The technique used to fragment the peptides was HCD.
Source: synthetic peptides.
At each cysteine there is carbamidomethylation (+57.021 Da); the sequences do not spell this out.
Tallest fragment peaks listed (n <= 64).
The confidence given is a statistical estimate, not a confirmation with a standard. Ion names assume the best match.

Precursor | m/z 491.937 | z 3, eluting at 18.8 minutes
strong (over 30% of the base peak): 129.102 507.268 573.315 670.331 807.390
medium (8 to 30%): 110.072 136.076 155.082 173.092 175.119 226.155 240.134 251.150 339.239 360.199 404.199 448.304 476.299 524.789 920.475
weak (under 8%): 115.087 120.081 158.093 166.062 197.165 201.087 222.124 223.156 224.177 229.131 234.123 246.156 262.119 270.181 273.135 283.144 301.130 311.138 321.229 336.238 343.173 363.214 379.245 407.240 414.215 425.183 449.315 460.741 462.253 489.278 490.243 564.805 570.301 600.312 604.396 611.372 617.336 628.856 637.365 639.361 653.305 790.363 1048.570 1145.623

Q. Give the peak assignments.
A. 175.119 = y1, 246.156 = y2, 360.199 = y3, 507.268 = y4, 670.331 = y5, 807.390 = y6, 404.199 = y6²⁺, 920.475 = y7, 460.741 = y7²⁺, 1048.570 = y8, 524.789 = y8²⁺, 1145.623 = y9, 573.315 = y9²⁺, 637.365 = y10²⁺, 201.087 = b2, 158.093 = y1-NH3, 229.131 = y2-NH3, 343.173 = y3-NH3, 490.243 = y4-NH3, 653.305 = y5-NH3, 790.363 = y6-NH3, 564.805 = y9-NH3²⁺, 173.092 = a2, 223.156 = int LH-CO, 226.155 = int KP, 234.123 = int FN-CO, 251.150 = int LH, 262.119 = int FN, 273.135 = int HY-CO, 283.144 = int YF-CO, 301.130 = int HY, 311.138 = int YF, 339.239 = int PKL, 379.245 = int KLH, 414.215 = int LHY, 425.183 = int YFN, 476.299 = int PKLH, 639.361 = int PKLHY, 110.072 = imm(H), 120.081 = imm(F), 136.076 = imm(Y)

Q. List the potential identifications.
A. AEKPKLHYFNAR
How sure: secure